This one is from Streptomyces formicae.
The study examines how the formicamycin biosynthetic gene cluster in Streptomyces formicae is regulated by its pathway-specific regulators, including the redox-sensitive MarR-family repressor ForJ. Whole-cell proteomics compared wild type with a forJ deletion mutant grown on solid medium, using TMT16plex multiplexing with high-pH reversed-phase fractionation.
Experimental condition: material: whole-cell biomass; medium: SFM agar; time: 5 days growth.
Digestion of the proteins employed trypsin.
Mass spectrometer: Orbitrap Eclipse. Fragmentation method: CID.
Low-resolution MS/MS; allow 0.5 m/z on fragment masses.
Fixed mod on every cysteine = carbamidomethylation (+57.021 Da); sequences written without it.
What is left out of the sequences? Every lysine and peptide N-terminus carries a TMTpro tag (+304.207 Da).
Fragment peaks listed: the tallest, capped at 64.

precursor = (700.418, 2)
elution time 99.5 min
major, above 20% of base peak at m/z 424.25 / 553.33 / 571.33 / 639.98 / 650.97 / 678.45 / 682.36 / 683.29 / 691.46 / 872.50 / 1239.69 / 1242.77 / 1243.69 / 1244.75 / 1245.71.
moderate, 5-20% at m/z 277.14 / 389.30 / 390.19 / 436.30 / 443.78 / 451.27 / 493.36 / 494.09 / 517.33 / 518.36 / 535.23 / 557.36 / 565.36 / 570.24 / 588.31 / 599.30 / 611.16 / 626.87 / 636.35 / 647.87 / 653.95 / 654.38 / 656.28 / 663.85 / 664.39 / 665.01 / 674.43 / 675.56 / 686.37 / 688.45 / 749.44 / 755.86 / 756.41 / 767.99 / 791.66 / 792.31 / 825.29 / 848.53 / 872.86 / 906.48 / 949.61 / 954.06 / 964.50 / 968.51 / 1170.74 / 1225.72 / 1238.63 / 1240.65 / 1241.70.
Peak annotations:
b1: 436.30
y3: 451.27
y4-17: 535.23
b3: 636.35
precursor-18(2+): 691.46
b4: 749.44
b5: 848.53
b6: 949.61
y8: 964.50
b8: 1225.72
Suggested sequence: MLSLVTYLR 90%
Molecular formula: C58[13C]7H111N13[15N]2O16S; Bonds covered: 6 of 8